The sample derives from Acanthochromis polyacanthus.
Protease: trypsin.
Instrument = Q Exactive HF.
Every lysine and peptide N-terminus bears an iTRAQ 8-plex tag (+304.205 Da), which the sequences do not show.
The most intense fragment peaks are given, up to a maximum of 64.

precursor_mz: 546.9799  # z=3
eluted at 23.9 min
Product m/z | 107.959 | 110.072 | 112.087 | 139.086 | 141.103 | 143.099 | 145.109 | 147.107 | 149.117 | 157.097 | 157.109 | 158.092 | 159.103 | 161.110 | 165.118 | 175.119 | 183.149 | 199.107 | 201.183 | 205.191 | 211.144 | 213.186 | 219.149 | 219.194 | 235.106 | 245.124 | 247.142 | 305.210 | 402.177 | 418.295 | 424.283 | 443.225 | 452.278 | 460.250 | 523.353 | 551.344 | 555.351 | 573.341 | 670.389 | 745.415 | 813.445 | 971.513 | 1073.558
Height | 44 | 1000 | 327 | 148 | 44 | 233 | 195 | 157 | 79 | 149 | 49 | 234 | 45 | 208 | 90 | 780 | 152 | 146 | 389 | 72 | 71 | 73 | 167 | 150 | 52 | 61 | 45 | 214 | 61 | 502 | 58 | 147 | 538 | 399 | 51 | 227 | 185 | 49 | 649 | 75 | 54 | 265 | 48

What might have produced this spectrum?
FVFDRPLPTSR
Conf.: 0.99

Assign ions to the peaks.
112.087 (Imm-R-NH3), 157.109 (y1-H2O), 158.092 (y1-NH3), 175.119 (y1), 245.124 (y2-NH3), 305.210 (whole tag), 424.283 (a1), 443.225 (y4-NH3), 452.278 (b1), 460.250 (y4), 523.353 (a2), 551.344 (b2), 573.341 (y5), 670.389 (y6), 813.445 (b4)

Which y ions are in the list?
y1, y4, y5 and y6.